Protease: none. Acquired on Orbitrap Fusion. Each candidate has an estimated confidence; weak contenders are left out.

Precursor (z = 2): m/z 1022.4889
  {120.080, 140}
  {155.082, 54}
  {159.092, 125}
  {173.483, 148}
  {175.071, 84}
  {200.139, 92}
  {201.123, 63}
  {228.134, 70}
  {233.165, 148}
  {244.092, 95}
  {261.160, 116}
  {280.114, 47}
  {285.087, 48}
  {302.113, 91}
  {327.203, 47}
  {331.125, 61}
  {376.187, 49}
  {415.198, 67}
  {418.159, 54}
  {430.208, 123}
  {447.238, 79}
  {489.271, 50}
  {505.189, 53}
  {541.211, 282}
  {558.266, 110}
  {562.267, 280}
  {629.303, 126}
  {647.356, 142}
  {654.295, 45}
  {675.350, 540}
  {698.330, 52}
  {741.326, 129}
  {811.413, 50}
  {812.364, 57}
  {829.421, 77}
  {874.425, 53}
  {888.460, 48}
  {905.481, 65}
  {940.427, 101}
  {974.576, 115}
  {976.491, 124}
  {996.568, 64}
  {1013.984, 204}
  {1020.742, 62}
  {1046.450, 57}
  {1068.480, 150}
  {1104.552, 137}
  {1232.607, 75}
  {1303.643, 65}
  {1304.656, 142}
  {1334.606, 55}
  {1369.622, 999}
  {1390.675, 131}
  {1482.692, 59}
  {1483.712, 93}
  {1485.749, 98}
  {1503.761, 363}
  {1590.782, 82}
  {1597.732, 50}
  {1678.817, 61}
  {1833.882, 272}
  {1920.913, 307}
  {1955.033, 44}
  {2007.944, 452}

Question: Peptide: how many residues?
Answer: 19 residues.

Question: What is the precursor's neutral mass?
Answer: The neutral mass is 2042.963 Da, from (m/z − 1.00728) × 2.

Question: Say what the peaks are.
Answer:
  280.114 y(3)
  541.211 y(6)
  654.295 y(7)
  741.326 y(8)
  812.364 y(9)
  940.427 y(10)
  1068.480 y(11)
  1369.622 y(14)
  1482.692 y(15)
  1597.732 y(16)
  261.160 b(2)
  447.238 b(3)
  562.267 b(4)
  675.350 b(5)
  829.421 b(7)
  976.491 b(8)
  1104.552 b(9)
  1232.607 b(10)
  1303.643 b(11)
  1390.675 b(12)
  1503.761 b(13)
  1590.782 b(14)
  175.071 y(2)-H2O
  811.413 b(7)-H2O
  1485.749 b(13)-H2O
  1833.882 b(17)-H2O
  1920.913 b(18)-H2O
  233.165 a(2)
  647.356 a(5)
  155.082 int. PG
  201.123 int. SI
  302.113 int. WD
  415.198 int. LWD
  430.208 int. PGFQ
  558.266 int. PGFQQ
  629.303 int. PGFQQA
  120.080 immonium F
  159.092 immonium W

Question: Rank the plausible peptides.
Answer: FLWDLPGFQQASISSSSSS (0.99)

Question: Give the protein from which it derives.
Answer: Growth/differentiation factor 6 (GDF6, Q6KF10), residues 16 to 34.

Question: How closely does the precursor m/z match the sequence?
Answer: From the calculated m/z, 1022.4865, an error of +2.3 ppm follows.